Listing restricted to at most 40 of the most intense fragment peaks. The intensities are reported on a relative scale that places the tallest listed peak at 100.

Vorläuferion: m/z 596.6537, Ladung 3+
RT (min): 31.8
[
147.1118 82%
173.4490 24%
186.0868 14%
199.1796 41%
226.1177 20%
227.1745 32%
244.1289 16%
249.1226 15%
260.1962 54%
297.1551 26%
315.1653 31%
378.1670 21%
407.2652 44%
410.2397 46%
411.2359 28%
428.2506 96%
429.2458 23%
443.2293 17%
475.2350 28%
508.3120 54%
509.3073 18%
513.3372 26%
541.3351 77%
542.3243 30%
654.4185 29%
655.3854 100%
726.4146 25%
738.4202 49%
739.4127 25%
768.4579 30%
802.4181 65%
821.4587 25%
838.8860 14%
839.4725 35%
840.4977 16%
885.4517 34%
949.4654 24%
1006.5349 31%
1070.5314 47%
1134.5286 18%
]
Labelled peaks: y1 = 147.1118 | internal-GGA = 186.0868 | internal-IL-CO = 199.1796 | internal-IL = 227.1745 | internal-DK = 244.1289 | internal-FT = 249.1226 | y2 = 260.1962 | b3-H2O = 297.1551 | b3 = 315.1653 | y3 = 407.2652 | b4-H2O = 410.2397 | b4 = 428.2506 | y7-CH4SO++ = 443.2293 | y7++ = 475.2350 | y4 = 508.3120 | a5 = 513.3372 | b5 = 541.3351 | b6 = 654.4185 | y5 = 655.3854 | y6-CH4SO = 738.4202 | b8 = 768.4579 | y6 = 802.4181 | y7-CH4SO = 885.4517 | y7 = 949.4654 | y10-CH4SO = 1070.5314 | y10 = 1134.5286
Possible identities:
1. ADKILIGGAM[Oxidation]M[Oxidation]FTFLK: 99%
Elemental formula: C82H134N18O22S2 | Calculated monoisotopic mass: 1786.9362 Da | Share of listed intensity explained: 77% | Backbone bonds with an ion: 12 of 15 | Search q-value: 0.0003 | Source protein: Phosphoglycerate kinase (pgk, Q8RFN7) | Protein positions: 219-234 | Organism: Fusobacterium nucleatum | Measured neutral mass: 1786.939 Da

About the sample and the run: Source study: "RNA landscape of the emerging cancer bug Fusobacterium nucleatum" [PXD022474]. The sample analysed here came from Fusobacterium nucleatum subsp. nucleatum ATCC 23726. Recorded for this sample: strain: ATCC 23726. Proteolysis: trypsin. MS/MS on Orbitrap Fusion, fragmentation by HCD.